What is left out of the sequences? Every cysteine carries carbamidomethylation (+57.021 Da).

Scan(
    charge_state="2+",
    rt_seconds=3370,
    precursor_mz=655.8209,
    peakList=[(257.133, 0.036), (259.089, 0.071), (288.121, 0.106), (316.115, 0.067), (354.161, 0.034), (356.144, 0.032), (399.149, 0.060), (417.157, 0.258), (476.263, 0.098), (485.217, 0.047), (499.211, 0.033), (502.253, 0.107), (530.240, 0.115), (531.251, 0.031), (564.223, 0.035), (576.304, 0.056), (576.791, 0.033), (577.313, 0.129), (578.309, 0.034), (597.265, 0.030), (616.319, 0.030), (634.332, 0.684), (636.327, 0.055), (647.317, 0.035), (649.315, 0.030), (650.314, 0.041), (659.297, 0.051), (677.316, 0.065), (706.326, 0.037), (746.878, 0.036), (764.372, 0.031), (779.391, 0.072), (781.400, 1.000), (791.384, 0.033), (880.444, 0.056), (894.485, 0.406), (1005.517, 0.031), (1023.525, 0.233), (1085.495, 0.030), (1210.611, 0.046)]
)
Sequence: TGEEIFGTIGMR
Probability correct: 0.99
Modifications: none
Molecular formula: C56H91N15O19S
Calculated mass: 1309.6336 Da
Mass error: -4.9 ppm
Matched intensity: 82%
Backbone bonds with an ion: 7 of 11
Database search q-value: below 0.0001
Protein: Protein arginine N-methyltransferase 1 (PRMT1, Q99873)
Residues: 327-338
Measured neutral mass: 1309.627 Da
Stretches of unproven order: T1-G2, I9-R12
Annotation: 476.263 y4, 577.313 y5, 634.332 y6, 781.400 y7, 894.485 y8, 1023.525 y9, 576.791 y10++, 288.121 b3, 417.157 b4, 530.240 b5, 677.316 b6, 616.319 y6-H2O, 764.372 y7-NH3, 1005.517 y9-H2O, 399.149 b4-H2O, 659.297 b6-H2O, 502.253 a5, 649.315 a6, 647.317 p-NH3++, 259.089 internal-EE, 316.115 internal-GEE

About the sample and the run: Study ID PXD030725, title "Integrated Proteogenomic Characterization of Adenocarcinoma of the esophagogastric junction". This one is from Homo sapiens. Digestion of the proteins employed trypsin. The mass spectrometer used for acquisition was autoflex.